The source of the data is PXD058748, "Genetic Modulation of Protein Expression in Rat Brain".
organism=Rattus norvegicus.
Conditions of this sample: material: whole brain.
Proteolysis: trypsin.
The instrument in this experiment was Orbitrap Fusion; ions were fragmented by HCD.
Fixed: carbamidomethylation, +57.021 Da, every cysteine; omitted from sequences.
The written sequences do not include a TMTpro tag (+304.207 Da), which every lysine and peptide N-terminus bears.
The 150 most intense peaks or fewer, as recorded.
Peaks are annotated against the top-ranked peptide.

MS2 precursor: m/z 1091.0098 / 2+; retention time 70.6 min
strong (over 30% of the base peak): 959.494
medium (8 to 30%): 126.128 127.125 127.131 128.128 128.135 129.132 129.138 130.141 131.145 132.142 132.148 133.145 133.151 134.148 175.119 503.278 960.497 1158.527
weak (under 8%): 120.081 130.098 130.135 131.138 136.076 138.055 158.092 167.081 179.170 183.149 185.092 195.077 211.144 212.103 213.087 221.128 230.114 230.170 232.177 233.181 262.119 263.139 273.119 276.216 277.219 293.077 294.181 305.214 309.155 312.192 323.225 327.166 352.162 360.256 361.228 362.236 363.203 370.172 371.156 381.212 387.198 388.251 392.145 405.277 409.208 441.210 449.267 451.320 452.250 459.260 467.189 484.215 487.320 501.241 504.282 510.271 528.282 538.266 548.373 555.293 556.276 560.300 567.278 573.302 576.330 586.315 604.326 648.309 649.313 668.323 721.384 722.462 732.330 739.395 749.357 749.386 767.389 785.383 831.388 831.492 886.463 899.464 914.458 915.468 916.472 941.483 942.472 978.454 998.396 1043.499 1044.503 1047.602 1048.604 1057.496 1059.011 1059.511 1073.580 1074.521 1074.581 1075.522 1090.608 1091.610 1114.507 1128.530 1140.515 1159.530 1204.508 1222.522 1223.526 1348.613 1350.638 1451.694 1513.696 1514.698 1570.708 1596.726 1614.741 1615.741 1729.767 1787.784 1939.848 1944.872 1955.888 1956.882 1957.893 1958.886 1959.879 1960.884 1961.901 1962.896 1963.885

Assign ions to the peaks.
120.081 is immonium F | 126.128 is reporter ion | 127.125 is reporter ion | 127.131 is reporter ion | 128.128 is reporter ion | 128.135 is reporter ion | 129.132 is reporter ion | 129.138 is reporter ion | 130.135 is reporter ion | 130.141 is reporter ion | 131.138 is reporter ion | 131.145 is reporter ion | 132.142 is reporter ion | 132.148 is reporter ion | 133.145 is reporter ion | 133.151 is reporter ion | 134.148 is reporter ion | 136.076 is immonium Y | 158.092 is y_1-NH3 | 175.119 is y_1 | 183.149 is internal PL-CO | 185.092 is internal DP-CO | 211.144 is internal PL | 212.103 is internal NP | 213.087 is internal DP | 262.119 is internal FN | 273.119 is y_2-NH3 | 294.181 is internal PLT-H2O | 305.214 is cleaved tag | 312.192 is internal PLT | 370.172 is y_3-NH3 | 387.198 is y_3 | 392.145 is internal FED | 452.250 is b_1 | 459.260 is internal PLTF | 484.215 is y_4-NH3 | 501.241 is y_4 | 503.278 is b_2-CH4SO | 504.282 is b_2-CH4SO isotope | 567.278 is b_2 | 573.302 is internal PLTFN | 604.326 is b_3-CH4SO | 648.309 is y_5 | 649.313 is y_5 isotope | 668.323 is b_3 | 732.330 is y_6-NH3 | 749.357 is y_6 | 767.389 is b_4-CH4SO | 831.388 is b_4 | 914.458 is b_5-CH4SO | 915.468 is b_5-CH4SO isotope | 916.472 is b_5-CH4SO 2nd isotope | 941.483 is y_8-H2O | 942.472 is y_8-NH3 | 959.494 is y_8 | 960.497 is y_8 isotope | 978.454 is b_5 | 1043.499 is b_6-CH4SO | 1044.503 is b_6-CH4SO isotope | 1057.496 is y_9-NH3 | 1059.011 is precursor-CH4SO²⁺ | 1059.511 is precursor-CH4SO²⁺ isotope | 1074.521 is y_9 | 1075.522 is y_9 isotope | 1158.527 is b_7-CH4SO | 1159.530 is b_7-CH4SO isotope | 1204.508 is b_7-H2O | 1222.522 is b_7 | 1223.526 is b_7 isotope | 1350.638 is y_11 | 1513.696 is y_12 | 1514.698 is y_12 isotope | 1596.726 is y_13-H2O | 1614.741 is y_13 | 1615.741 is y_13 isotope | 1729.767 is y_14

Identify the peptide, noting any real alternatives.
M[Oxidation]DTYFEDPLTFNPDR, high

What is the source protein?
Cytochrome P450, family 46, subfamily a, polypeptide 1 (Cyp46a1, A0ABK0LFA2), residues 401 to 415; the same sequence is also encoded elsewhere (other genes: 1).

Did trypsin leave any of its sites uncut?
None.

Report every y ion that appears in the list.
y1, y3, y4, y5, y6, y8, y9, y11, y12, y13 and y14.

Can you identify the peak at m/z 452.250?
For m/z 452.250, the assignment is b_1: the first residue (M), charge 1+.